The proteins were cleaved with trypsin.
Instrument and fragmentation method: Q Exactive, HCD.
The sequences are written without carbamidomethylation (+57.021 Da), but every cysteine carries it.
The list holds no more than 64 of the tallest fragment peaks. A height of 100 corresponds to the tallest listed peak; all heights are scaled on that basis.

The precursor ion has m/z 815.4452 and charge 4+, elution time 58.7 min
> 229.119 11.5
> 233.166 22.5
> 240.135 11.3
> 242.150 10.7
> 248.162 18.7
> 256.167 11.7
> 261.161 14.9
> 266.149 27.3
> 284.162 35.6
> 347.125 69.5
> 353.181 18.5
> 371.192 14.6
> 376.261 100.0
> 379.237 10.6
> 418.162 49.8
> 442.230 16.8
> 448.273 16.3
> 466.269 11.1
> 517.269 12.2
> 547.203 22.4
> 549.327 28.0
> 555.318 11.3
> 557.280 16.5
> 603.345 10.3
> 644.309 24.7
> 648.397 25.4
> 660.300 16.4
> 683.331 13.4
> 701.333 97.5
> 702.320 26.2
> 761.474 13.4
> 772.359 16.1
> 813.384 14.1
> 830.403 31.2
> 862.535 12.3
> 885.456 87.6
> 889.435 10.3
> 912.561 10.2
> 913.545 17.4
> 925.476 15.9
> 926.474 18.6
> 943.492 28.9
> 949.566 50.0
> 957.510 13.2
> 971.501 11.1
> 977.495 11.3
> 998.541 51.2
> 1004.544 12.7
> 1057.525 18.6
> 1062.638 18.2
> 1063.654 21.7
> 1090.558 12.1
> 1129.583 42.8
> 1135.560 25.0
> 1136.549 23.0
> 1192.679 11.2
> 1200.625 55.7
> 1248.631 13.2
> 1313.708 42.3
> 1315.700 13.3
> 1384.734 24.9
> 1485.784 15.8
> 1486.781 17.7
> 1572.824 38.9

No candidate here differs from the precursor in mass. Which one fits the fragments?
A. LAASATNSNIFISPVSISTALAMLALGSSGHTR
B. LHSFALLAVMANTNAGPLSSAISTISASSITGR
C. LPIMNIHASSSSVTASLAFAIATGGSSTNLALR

Candidate A.

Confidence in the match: 99%
Identified fragments: 233.166 = int(IF-CO), 242.150 = int(ALG), 256.167 = b3+, 261.161 = int(IF), 266.149 = int(SPV-H2O), 284.162 = int(SPV), 371.192 = int(SPVS), 557.280 = y5+, 644.309 = y6+, 683.331 = y7-H2O+, 701.333 = y7+, 813.384 = b9-NH3+, 830.403 = b9+, 885.456 = y9+, 925.476 = b10-H2O+, 926.474 = b10-NH3+, 943.492 = b10+, 998.541 = y10+, 1090.558 = b11+, 1129.583 = y11+, 1200.625 = y12+, 1313.708 = y13+, 1315.700 = y26++, 1384.734 = y14+, 1485.784 = y15+, 1486.781 = b15+, 1572.824 = y16+